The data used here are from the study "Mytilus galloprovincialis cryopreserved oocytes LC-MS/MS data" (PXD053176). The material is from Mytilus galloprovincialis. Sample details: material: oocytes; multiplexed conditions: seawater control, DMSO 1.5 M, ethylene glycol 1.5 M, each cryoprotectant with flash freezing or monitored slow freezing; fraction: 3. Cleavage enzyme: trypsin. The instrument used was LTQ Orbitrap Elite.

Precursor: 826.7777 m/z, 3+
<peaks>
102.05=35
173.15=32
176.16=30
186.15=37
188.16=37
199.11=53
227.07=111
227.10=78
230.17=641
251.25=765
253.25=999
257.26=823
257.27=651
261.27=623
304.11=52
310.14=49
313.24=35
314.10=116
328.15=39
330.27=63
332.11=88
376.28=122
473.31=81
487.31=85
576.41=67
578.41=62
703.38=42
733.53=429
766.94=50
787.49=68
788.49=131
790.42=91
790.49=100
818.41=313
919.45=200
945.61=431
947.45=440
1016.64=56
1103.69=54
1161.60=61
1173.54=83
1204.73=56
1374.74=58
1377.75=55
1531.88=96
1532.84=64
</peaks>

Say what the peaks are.
y(1) +K[+229.1629] = 376.28 | y(2) +K[+229.1629] = 733.53 | y(4) +PD = 945.61 | y(4)^2 = 473.31 | y(5) +A = 1016.64 | y(6) +S = 1103.69 | y(7) +T = 1204.73 | y(10) +PET = 1531.88 | b(3) +[+42.0106]-SDS = 332.11 | b(5) +EK[+229.1629] = 818.41 | b(6) +E = 947.45 | b(8) +PE = 1173.54 | b(2)-H2O = 227.07 | b(3)-H2O = 314.10 | a(1) = 102.05 | a(3) = 304.11 | a(5) = 790.42 | a(6) = 919.45 | int(PET-H2O) = 310.14 | int(PET) = 328.15 | int(SEK[+229.1629]E) = 703.38 | tag ion = 230.17

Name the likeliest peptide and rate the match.
[+42.0106]-SDSEK[+229.1629]EPETTSAPDK[+229.1629]K[+229.1629], confident

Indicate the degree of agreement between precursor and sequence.
The calculated m/z equals 826.7775; accordingly, the error equals +0.3 ppm.

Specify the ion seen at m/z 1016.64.
m/z 1016.64, ion y(5), the last 5 residues (APDKK), charge 1+.